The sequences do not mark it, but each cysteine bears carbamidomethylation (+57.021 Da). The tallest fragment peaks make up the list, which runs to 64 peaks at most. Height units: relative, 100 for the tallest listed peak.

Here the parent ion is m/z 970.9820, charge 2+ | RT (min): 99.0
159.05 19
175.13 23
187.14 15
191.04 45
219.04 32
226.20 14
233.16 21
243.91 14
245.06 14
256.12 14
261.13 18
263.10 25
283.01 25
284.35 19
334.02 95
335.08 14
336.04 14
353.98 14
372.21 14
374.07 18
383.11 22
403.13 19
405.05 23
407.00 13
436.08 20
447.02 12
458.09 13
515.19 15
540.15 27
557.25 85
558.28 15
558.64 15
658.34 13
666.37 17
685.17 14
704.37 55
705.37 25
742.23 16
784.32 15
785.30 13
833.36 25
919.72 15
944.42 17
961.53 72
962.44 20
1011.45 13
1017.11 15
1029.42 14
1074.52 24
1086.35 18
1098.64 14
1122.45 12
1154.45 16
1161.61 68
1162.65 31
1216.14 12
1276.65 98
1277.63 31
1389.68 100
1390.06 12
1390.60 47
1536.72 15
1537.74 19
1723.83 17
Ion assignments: 175.13 y1 +R | 557.25 y4 +PWV | 704.37 y5 +F | 833.36 y6 +E | 961.53 y7 +Q | 1074.52 y8 +L | 1161.61 y9 +S | 1276.65 y10 +D | 1389.68 y11 +L | 1536.72 y12 +F | 219.04 b2 +AF | 334.02 b3 +D | 405.05 b4 +A | 256.12 y2-H2O | 944.42 y7-NH3 | 191.04 a2 | 159.05 immonium W | 558.28 y4 M+1 | 705.37 y5 M+1 | 1162.65 y9 M+1 | 1277.63 y10 M+1
Best match: AFDAFLDSLQEFPWVR
Assignment confidence: 99%
Modifications: none | Theoretical neutral mass: 1939.9468 Da | Explained intensity: 56% | Cleavages seen: 12 of 15 | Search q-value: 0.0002 | Residues the ladder does not order: A1-F2, P13-V15

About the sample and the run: Protease for the digest: trypsin. For these spectra the fragmentation method was HCD. Expect fragment mass errors of up to 0.5 m/z.